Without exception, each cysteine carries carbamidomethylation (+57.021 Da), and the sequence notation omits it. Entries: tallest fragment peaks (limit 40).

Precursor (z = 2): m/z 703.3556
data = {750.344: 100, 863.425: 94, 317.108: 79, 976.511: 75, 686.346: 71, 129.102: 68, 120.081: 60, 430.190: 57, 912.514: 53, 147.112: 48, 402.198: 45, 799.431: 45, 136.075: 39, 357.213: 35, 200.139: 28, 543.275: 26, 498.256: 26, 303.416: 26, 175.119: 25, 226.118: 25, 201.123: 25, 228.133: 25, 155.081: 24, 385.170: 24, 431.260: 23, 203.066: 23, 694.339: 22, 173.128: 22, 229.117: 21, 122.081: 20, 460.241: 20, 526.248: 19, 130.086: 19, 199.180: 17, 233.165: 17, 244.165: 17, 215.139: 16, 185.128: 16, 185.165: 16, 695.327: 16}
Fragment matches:
* 750.344 = y7
* 863.425 = y8
* 317.108 = b3
* 976.511 = y9
* 686.346 = y7-64
* 129.102 = y1-18
* 430.190 = b4
* 912.514 = y9-64
* 147.112 = y1
* 402.198 = a4
* 799.431 = y8-64
* 357.213 = y3-17
* 200.139 = internal NI-28
* 543.275 = b5
* 228.133 = internal NI
* 431.260 = y4
* 203.066 = b2
* 526.248 = b5-17
* 130.086 = y1-17
Sequence: SDNILLGM(ox)DGQVK
Match probability: 99%
Close rivals: n/a
Modified residues: oxidation on M8
Molecular formula: C58H100N16O22S
Monoisotopic mass: 1404.6919 Da
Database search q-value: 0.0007
Protein match: non-specific serine/threonine protein kinase (PAK3, A0A2B4RIQ6)
Position in protein: 379-391
Organism: Stylophora pistillata
Neutral mass: 1404.697 Da

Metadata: Sample organism: Stylophora pistillata. Sample details: material: whole body tissue; treatment: seawater pCO2 ~480 ppm (control); time: 62 days; medium: seawater at 28 C; method: Q Exactive HF, label-free. Proteolysis: trypsin. Fragmentation used: HCD.